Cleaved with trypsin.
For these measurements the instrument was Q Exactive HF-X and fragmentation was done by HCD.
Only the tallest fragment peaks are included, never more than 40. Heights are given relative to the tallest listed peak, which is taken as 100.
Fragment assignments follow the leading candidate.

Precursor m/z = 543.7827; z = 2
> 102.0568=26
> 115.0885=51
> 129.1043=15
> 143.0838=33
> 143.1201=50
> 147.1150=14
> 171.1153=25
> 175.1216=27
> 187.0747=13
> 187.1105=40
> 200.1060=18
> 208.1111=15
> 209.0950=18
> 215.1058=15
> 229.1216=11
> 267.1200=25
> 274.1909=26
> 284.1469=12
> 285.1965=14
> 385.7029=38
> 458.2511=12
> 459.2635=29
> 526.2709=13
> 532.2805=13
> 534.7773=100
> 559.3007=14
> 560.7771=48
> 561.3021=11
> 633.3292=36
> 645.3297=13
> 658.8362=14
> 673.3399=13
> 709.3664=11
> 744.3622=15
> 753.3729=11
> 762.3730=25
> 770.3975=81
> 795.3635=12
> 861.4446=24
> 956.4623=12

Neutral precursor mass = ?
1085.551 Da, obtained as 2 × (m/z − 1.00728).

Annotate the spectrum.
102.0568,imm. E
175.1216,y1
208.1111,b2-H2O
209.0950,b2-NH3
274.1909,y2
532.2805,y4
534.7773,p-H2O²⁺
633.3292,y5
744.3622,y6-H2O
762.3730,y6
795.3635,b7-H2O
861.4446,y7

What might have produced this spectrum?
  QPVETEEVR (almost certain, 99%)